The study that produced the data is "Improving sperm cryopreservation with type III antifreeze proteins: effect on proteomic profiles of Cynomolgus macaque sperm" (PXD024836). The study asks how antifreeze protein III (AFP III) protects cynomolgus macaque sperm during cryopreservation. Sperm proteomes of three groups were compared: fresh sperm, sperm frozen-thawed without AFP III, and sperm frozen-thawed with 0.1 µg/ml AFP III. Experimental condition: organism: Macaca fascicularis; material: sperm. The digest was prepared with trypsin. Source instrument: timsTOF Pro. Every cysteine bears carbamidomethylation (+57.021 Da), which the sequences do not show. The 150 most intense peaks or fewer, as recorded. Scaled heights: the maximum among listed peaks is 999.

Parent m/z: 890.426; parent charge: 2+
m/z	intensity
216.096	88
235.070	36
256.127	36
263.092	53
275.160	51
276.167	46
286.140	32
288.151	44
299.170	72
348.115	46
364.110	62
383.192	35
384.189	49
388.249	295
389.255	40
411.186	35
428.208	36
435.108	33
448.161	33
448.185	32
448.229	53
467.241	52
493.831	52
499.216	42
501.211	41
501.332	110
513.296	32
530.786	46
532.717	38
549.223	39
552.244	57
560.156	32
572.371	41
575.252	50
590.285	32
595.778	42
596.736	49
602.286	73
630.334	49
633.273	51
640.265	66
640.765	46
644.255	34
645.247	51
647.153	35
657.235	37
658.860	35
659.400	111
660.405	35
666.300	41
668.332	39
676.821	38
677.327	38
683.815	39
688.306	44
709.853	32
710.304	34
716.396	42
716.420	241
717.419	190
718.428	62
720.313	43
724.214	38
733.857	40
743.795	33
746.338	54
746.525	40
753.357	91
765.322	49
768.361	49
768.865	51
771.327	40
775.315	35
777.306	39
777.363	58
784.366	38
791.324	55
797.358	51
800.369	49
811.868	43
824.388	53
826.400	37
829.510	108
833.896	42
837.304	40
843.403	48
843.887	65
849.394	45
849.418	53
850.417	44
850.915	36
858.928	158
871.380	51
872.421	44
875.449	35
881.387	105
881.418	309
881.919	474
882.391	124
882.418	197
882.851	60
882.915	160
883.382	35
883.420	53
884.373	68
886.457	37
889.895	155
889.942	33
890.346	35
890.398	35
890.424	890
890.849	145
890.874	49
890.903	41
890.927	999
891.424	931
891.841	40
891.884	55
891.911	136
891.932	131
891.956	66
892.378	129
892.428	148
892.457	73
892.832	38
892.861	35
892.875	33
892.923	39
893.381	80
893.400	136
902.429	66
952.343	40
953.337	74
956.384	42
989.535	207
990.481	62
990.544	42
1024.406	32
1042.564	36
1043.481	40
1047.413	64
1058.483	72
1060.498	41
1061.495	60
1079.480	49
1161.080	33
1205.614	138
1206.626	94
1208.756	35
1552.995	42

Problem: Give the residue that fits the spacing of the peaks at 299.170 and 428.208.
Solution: The observed gap, 129.038, agrees with the residue mass of glutamate (E), 129.043.

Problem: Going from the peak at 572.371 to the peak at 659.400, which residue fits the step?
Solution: Peak-to-peak difference 87.029; matches serine (S), residue mass 87.032.

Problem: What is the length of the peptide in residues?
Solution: The peptide has 16 residues.

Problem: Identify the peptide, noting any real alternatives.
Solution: QVAEM(ox)SECLGSALIQK - 99%

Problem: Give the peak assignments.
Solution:
int GSA: 216.10
b3: 299.17
y3: 388.25
y3 13C: 389.26
b4-NH3: 411.19
b4: 428.21
y4: 501.33
y5: 572.37
b5: 575.25
b6-H2O: 644.26
b6-NH3: 645.25
y6: 659.40
y6 13C: 660.41
y12^2+: 676.82
y12^2+ 13C: 677.33
y7: 716.42
y7 13C: 717.42
y7 13C2: 718.43
y14-NH3^2+: 768.36
y14-NH3^2+ 13C: 768.87
b7: 791.32
y15^2+: 826.40
y8: 829.51
precursor-H2O^2+: 881.42
precursor-NH3^2+: 881.92
precursor-NH3^2+ 13C: 882.42
precursor-NH3^2+ 13C2: 882.92
precursor-NH3^2+ 13C3: 883.42
precursor^2+: 890.42
y9: 989.54
y9 13C: 990.54
b9-NH3: 1047.41
y11: 1205.61
y11 13C: 1206.63

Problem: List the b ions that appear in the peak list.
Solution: b3, b4, b5 and b7.

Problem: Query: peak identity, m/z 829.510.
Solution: At m/z 829.510 the ion is y8, which denotes the last 8 residues (LGSALIQK), charge 1+.

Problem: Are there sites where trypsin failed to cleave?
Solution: Missed cleavages: none.